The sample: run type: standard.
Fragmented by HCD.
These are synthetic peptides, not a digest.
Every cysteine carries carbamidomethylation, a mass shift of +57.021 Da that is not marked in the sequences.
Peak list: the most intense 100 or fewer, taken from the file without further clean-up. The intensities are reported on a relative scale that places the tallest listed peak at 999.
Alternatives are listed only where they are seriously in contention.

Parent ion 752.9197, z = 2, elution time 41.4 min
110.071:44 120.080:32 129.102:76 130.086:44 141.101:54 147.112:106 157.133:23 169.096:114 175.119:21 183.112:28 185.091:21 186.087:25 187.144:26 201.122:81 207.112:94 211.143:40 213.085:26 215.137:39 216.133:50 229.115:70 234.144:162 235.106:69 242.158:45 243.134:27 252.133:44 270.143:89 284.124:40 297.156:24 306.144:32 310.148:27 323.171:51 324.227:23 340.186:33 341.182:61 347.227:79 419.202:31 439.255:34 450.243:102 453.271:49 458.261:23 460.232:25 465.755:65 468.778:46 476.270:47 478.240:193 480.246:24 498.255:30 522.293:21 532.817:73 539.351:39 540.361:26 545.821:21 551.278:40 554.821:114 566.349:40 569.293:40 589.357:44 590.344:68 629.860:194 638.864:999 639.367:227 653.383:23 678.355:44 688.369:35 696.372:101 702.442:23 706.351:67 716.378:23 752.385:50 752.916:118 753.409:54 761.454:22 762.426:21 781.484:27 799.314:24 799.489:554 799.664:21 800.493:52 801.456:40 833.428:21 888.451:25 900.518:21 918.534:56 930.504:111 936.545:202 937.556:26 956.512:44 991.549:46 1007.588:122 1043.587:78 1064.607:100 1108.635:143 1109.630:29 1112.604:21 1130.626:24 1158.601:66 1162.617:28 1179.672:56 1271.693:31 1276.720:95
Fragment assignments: H immonium 110.071 | y(1)-H2O 129.102 | y(1)-NH3 130.086 | int. PA-CO 141.101 | y(1) 147.112 | int. PA 169.096 | int. DP-CO 185.091 | a(2) 201.122 | int. PL 211.143 | int. DP 213.085 | int. LE-CO 215.137 | y(2)-H2O 216.133 | b(2) 229.115 | y(2) 234.144 | int. LE 243.134 | int. PAT-H2O 252.133 | int. PAT 270.143 | int. DPA 284.124 | int. TAH 310.148 | int. PLL 324.227 | int. PATA 341.182 | y(3) 347.227 | int. PLLE 453.271 | y(4)-H2O 458.261 | y(8)²⁺ 468.778 | y(4) 476.270 | int. PATAH 478.240 | b(5)-H2O 480.246 | b(5) 498.255 | y(10)-H2O²⁺ 545.821 | b(6)-H2O 551.278 | y(10)²⁺ 554.821 | int. PLLEL 566.349 | b(6) 569.293 | y(5) 589.357 | y(11)²⁺ 590.344 | y(12)-H2O²⁺ 629.860 | y(12)²⁺ 638.864 | y(12)²⁺ isotope 639.367 | int. PLLELS 653.383 | a(7) 678.355 | y(13)²⁺ 696.372 | y(6) 702.442 | b(7) 706.351 | precursor²⁺ 752.916 | y(7)-H2O 781.484 | y(7) 799.489 | y(7) isotope 800.493 | y(8)-H2O 918.534 | y(8) 936.545 | y(8) isotope 937.556 | y(9) 1007.588 | y(10) 1108.635 | y(10) isotope 1109.630 | b(11) 1158.601 | y(11) 1179.672 | b(12) 1271.693 | y(12) 1276.720
Suggested sequence: LDPATAHPLLELSK
Certainty: 99%
Molecular formula: C68H113N17O21; Cleavages seen: 13 of 13